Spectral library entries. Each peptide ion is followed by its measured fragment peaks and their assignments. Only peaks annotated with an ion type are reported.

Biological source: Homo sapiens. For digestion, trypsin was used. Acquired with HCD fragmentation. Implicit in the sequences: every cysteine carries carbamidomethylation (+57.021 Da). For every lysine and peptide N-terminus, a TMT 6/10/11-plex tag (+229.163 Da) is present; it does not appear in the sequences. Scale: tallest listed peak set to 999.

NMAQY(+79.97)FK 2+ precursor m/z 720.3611
```text
(120.08 38) <imm. F>
(230.17 999) <cleaved tag>
(316.22 119) <a1>
(344.21 544) <b1>
(376.28 304) <y1>
(447.26 180) <a2>
(475.25 384) <b2>
(518.30 55) <a3>
(523.34 187) <y2>
(546.29 345) <b3>
(646.35 65) <a4>
(671.37 282) <precursor-H3PO4++>
(674.35 299) <b4>
(711.36 169) <precursor-H2O++>
(711.85 222) <precursor-NH3++>
(766.37 153) <y3>
(876.42 52) <y4-H2O>
(877.40 164) <y4-NH3>
(917.38 161) <b5>
(965.47 209) <y5>
(1036.45 53) <a6>
(1064.45 84) <b6>
(1096.51 116) <y6>
```
Estimated probability: 99%

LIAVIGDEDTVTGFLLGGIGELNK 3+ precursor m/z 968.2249
```text
(102.06 74) <imm. E>
(120.08 564) <imm. F>
(159.08 69) <int(TG)>
(201.12 85) <int(TV)>
(217.08 83) <int(DT)>
(230.17 800) <cleaved tag>
(243.13 81) <int(EL)>
(245.08 57) <int(DE)>
(286.14 92) <int(IGD)>
(302.10 53) <int(GDE)>
(306.15 229) <int(TGF)>
(343.25 102) <b1>
(376.28 680) <y1>
(417.13 78) <int(GDED)>
(456.34 98) <b2>
(490.32 512) <y2>
(527.38 331) <b3>
(603.40 364) <y3>
(626.44 999) <b4>
(732.44 193) <y4>
(739.53 829) <b5>
(789.47 780) <y5>
(796.55 79) <b6>
(902.55 65) <y6>
(911.58 332) <b7>
(959.57 275) <y7>
(1016.59 632) <y8>
(1040.62 221) <b8>
(1129.67 244) <y9>
(1155.65 331) <b9>
(1238.68 231) <b10-H2O>
(1242.76 65) <y10>
(1256.69 254) <b10>
(1355.76 141) <b11>
```
Estimated probability: 99%

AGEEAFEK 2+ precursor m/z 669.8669
```text
(102.06 71) <imm. E>
(120.08 99) <imm. F>
(230.17 999) <cleaved tag>
(273.21 27) <a1>
(358.23 54) <b2>
(376.28 423) <y1>
(459.28 27) <a3>
(487.27 40) <b3>
(505.32 143) <y2>
(652.39 135) <y3>
(659.36 30) <a5>
(687.35 83) <b5>
(834.42 40) <b6>
(852.47 64) <y5>
(935.47 30) <a7>
(963.46 54) <b7>
```
Estimated probability: 85%

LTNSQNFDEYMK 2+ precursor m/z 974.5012
```text
(230.17 999) <cleaved tag>
(315.26 220) <a1>
(343.25 200) <b1>
(376.28 351) <y1>
(416.31 39) <a2>
(444.30 107) <b2>
(507.32 216) <y2>
(530.35 39) <a3>
(558.35 123) <b3>
(645.38 61) <b4>
(670.38 156) <y3>
(773.43 52) <b5>
(781.41 50) <y4-H2O>
(799.42 238) <y4>
(887.48 191) <b6>
(914.45 128) <y5>
(965.49 72) <precursor-H2O++>
(965.98 142) <precursor-NH3++>
(1149.57 171) <b8>
(1278.61 162) <b9>
(1605.73 60) <y11>
```
Estimated probability: 99%

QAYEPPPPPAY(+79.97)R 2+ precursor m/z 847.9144
```text
(175.12 316) <y1>
(230.17 675) <cleaved tag>
(330.23 263) <a1>
(358.23 611) <b1>
(401.27 110) <a2>
(429.27 610) <b2>
(564.33 107) <a3>
(592.33 486) <b3>
(666.27 96) <y5-NH3>
(683.29 179) <y5>
(693.38 319) <a4>
(721.37 999) <b4>
(780.34 387) <y6>
(818.42 207) <b5>
(819.43 212) <b5 isotope>
(877.40 143) <y7>
(974.45 259) <y8>
```
Estimated probability: 99%